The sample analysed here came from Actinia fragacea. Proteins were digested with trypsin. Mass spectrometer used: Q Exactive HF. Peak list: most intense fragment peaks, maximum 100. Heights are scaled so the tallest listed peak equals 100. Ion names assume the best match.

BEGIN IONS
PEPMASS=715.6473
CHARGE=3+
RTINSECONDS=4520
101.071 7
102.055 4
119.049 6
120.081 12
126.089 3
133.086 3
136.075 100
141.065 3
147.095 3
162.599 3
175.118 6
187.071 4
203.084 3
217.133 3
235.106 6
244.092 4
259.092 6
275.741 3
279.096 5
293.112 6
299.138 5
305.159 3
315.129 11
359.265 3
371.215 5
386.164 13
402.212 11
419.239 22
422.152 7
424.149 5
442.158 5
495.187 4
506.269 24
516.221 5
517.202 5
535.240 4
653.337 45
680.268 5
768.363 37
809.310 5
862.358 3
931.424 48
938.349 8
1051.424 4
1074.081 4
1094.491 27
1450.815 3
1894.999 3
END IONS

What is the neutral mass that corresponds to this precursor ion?
2143.920 Da, the result of (m/z minus 1.00728) times 3.

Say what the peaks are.
y1 175.118
y3 419.239
y4 506.269
y5 653.337
y6 768.363
y7 931.424
y8 1094.491
b2 187.071
b3 315.129
b4 386.164
b5 517.202
b6 680.268
b7 809.310
b8 938.349
b9 1051.424
y2-NH3 305.159
y3-NH3 402.212
internal-AM 203.084
internal-FS 235.106
internal-DQ 244.092
internal-EE 259.092
internal-YD 279.096
internal-YE 293.112
internal-YEE 422.152
internal-MYE 424.149
internal-YYD 442.158
internal-AMYE 495.187
internal-YEEL 535.240
Imm-Q 101.071
Imm-E 102.055
Imm-F 120.081
Imm-Y 136.075

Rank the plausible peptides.
ADQAMYEELYYDFSPFR - very high, 99%

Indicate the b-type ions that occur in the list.
b2, b3, b4, b5, b6, b7, b8 and b9.

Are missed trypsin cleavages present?
None.

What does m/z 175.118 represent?
Ion: y1. m/z: 175.118. Corresponds to the last residue (R), charge 1+.